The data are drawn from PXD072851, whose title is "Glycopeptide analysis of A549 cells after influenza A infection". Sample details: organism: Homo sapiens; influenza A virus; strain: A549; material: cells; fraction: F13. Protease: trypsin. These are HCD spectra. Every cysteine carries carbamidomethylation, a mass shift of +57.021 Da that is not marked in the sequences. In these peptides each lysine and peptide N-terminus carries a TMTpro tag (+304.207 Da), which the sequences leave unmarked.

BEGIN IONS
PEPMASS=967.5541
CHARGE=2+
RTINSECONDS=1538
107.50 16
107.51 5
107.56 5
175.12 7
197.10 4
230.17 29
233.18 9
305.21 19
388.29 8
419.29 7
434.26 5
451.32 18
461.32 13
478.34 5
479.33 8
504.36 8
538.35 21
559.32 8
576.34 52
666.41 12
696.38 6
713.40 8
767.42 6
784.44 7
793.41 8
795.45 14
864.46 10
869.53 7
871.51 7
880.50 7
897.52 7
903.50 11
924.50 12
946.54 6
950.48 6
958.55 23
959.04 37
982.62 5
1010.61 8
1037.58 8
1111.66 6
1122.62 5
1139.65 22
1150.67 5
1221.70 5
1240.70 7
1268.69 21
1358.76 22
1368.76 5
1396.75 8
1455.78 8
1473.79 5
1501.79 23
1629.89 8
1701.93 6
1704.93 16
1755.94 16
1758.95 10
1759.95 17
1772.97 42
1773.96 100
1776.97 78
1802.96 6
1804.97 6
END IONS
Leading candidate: RDHALLEEQSK
Match confidence: 99%
Elemental formula: C71[13C]14H142N20[15N]4O26
Precursor error: +3.0 ppm
Share of listed intensity explained: 46%
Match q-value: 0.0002
Taxon: Homo sapiens
Observed mass: 1933.094 Da
Peak assignments: 576.34 = b2+, 959.04 = p-NH3++, 958.55 = p-H2O++, 1139.65 = b7+, 1358.76 = y9+, 1268.69 = b8+, 538.35 = y2+, 305.21 = intact tag, 451.32 = y1+, 795.45 = y4+, 461.32 = b1+, 924.50 = y5+, 666.41 = y3+, 559.32 = b2-NH3+, 1010.61 = b6+, 713.40 = b3+, 1396.75 = b9+, 1455.78 = y10-H2O+, 1037.58 = y6+, 1240.70 = a8+, 897.52 = b5+, 869.53 = a5+, 784.44 = b4+, 880.50 = b5-NH3+, 767.42 = b4-NH3+, 696.38 = b3-NH3+, 1111.66 = a7+, 1221.70 = y8+, 1150.67 = y7+, 1122.62 = b7-NH3+, 1368.76 = a9+, 982.62 = a6+, 1473.79 = y10+